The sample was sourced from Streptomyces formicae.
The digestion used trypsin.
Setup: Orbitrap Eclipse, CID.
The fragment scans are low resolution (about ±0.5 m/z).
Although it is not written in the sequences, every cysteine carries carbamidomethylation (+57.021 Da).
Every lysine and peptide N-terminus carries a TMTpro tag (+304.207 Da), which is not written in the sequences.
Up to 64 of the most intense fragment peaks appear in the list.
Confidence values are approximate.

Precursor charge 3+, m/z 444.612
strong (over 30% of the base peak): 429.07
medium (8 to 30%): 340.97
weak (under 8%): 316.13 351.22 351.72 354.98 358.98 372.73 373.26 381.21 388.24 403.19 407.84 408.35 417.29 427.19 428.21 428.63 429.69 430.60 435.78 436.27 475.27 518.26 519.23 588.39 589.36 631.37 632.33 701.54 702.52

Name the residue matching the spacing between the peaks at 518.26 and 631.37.
A gap of 113.11 fits leucine or isoleucine (L/I), residue mass 113.08.

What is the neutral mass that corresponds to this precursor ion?
1330.814 Da, which is the difference m/z − 1.00728 multiplied by 3.

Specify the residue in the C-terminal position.
R, arginine.

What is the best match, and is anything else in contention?
AVILLDVER, probability 0.99

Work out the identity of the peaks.
351.22 is b4^2+, 407.84 is b5^2+, 429.07 is y7^2+, 518.26 is y4, 588.39 is b3, 631.37 is y5, 701.54 is b4, 702.52 is b4 iso1

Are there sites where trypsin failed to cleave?
No site was missed.

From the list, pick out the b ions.
b3, b4 and b5.

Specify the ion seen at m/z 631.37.
The peak at m/z 631.37 comes from y5, that is, the last 5 residues (LDVER), charge 1+.

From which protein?
Crp/Fnr family transcriptional regulator (J4032_02180, A0ABY3WD41), residues 210 to 218 (not unique: other genes encoding it, 1).